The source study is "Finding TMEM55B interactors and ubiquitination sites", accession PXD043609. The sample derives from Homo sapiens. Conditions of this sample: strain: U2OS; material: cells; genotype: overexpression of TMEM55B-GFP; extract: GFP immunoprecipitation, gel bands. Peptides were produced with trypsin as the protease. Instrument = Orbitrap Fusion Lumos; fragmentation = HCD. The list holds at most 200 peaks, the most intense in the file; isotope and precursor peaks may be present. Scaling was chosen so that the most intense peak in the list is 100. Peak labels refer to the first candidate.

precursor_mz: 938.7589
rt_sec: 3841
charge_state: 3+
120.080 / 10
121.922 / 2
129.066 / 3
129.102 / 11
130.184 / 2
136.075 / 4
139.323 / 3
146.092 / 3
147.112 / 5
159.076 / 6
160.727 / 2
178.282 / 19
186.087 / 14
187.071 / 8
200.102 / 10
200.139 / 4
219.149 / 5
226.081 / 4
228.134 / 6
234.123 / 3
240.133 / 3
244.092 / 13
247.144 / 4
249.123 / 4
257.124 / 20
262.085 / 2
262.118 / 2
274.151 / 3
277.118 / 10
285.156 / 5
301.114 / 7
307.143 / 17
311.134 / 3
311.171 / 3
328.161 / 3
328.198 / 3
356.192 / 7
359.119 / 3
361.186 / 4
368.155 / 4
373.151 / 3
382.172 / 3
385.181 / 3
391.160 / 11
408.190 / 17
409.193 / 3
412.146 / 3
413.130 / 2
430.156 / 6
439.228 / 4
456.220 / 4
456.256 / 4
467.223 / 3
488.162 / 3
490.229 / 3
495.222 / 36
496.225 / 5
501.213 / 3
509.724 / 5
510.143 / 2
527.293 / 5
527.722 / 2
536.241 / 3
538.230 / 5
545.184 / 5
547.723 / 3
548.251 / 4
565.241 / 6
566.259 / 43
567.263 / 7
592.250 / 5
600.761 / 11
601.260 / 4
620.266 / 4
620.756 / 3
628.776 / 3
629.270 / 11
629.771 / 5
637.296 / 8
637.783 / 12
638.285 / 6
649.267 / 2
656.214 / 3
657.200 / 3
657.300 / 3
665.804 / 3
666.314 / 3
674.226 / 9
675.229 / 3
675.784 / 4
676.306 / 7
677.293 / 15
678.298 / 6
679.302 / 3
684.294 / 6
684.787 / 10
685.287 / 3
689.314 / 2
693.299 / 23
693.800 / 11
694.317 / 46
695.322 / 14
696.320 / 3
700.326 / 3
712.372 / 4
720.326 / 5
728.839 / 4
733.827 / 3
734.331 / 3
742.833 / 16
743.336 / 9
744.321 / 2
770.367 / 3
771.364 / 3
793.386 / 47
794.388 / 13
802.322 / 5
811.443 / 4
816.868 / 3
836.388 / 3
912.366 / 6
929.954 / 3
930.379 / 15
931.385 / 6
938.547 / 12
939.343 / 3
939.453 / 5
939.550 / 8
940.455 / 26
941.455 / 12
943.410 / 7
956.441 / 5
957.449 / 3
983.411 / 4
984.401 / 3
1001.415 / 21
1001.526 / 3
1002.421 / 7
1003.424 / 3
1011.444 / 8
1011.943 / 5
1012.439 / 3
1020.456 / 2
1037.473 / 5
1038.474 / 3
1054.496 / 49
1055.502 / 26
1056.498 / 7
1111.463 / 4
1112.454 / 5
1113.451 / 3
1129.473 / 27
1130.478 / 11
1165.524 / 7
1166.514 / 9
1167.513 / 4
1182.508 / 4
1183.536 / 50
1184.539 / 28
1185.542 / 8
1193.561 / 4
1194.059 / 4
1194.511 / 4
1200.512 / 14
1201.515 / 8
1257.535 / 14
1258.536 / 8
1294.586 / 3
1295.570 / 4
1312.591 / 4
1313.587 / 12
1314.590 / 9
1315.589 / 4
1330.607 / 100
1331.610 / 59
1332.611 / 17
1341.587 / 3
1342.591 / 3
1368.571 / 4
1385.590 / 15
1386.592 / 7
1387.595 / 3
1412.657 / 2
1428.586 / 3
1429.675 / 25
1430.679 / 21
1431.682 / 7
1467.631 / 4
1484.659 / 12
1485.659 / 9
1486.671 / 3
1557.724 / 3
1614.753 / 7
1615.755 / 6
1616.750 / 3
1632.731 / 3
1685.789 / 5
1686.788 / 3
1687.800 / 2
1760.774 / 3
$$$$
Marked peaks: y11 (1330.607), y11 13C (1331.610), y10 (1183.536), y9 (1054.496), y7 (793.386), y6 (694.317), y5 (566.259), y4 (495.222), y10 13C (1184.539), b10 (1129.473), y8 (940.455), y9 13C (1055.502), y12 (1429.675), b13^2 (693.299), b9 (1001.415), y12 13C (1430.679), int. QAG (257.124), y2 (307.143), y11 13C2 (1332.611), y3 (408.190), b14^2 (742.833), y6-NH3 (677.293), b8 (930.379), b13 (1385.590), b11 (1200.512), b12 (1257.535), int. GQ (186.087), y6 13C (695.322), y7 13C (794.388), int. EN (244.092), b14 (1484.659), y11-NH3 (1313.587), y8 13C (941.455), y1-H2O (129.102), b11^2 (600.761), b13^2 13C (693.800), b10 13C (1130.478), y3-NH3 (391.160), b12^2 (629.270), int. QA (200.102), imm(F) (120.080), int. FE (277.118), b13-NH3^2 (684.787), y10-NH3 (1166.514), b14^2 13C (743.336), b14 13C (1485.659), y11-NH3 13C (1314.590), b6 (674.226), b11 13C (1201.515), b2 (187.071), b12 13C (1258.536), b18^2 (1011.444), y10 13C2 (1185.542), b3 (301.114), int. AGQV (356.192), y6-H2O (676.306), y5 13C (567.263), y9 13C2 (1056.498), b13 13C (1386.592), b9 13C (1002.421), y10-H2O (1165.524), y14 (1614.753), y12 13C2 (1431.682), b13-H2O^2 (684.294), b8-H2O (912.366), b8 13C (931.385), y6-NH3 13C (678.298), b4 (430.156), b10^2 (565.241), y14 13C (1615.755), int. QV (228.134), a2 (159.076), b11-NH3^2 (592.250), int. FENF (538.230), int. GQV (285.156), y4 13C (496.225), y1 (147.112), b18^2 13C (1011.943), y15 (1685.789), b5 (545.184), int. VF-CO (219.149), y9-NH3 (1037.473), b12^2 13C (629.771), b7 (802.322), b10-NH3 (1112.454), y10-NH3 13C (1167.513), b13-NH3 (1368.571), int. EN-H2O (226.081), b14-NH3 (1467.631), b11^2 13C (601.260), int. VF (247.144), y11-NH3 13C2 (1315.589), int. QV-CO (200.139), b10-H2O (1111.463), b12-H2O^2 (620.266), b11-H2O (1182.508), int. NFV (361.186), int. KQAQ (456.256), y5-H2O (548.251), y11-H2O (1312.591), int. FE-CO (249.123), b9-H2O (983.411), y3 13C (409.193), y6 13C2 (696.320), y9-NH3 13C (1038.474), b13-NH3^2 13C (685.287), int. QAGQ (385.181), b6 13C (675.229), b14-H2O^2 (733.827), b13 13C2 (1387.595), y14 13C2 (1616.750), b9^2 (501.213), int. VFEN (490.229), int. AG (129.066), int. NED (359.119), b18^2 13C2 (1012.439), y13-H2O^2 (770.367), y13 (1557.724), int. QAQ (328.161), b6-NH3 (657.200), int. NF-CO (234.123), b14-H2O^2 13C (734.331), y11-NH3^2 (657.300), b9 13C2 (1003.424), b6-H2O (656.214), int. KQA (328.198), y15 13C (1686.788), b4-H2O (412.146), b14 13C2 (1486.671), b16 (1760.774), b10-NH3 13C (1113.451), y11^2 (665.804), b12-NH3^2 (620.756), int. ENED (488.162), y6-NH3 13C2 (679.302), y12-NH3 (1412.657), int. TC[+57.0215] (262.085), int. NF (262.118), y15 13C2 (1687.800), b4-NH3 (413.130)
Suggested sequence: GENEDEKQAQAGQVFENFVQASTC[+57.0215]K
Match confidence: almost certain
Mods: carbamidomethylation on C24
Molecular formula: C117H180N34O45S
Monoisotopic mass: 2813.2563 Da
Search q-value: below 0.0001
Species: Homo sapiens
Neutral mass: 2813.255 Da
Order taken from the database: G1-E2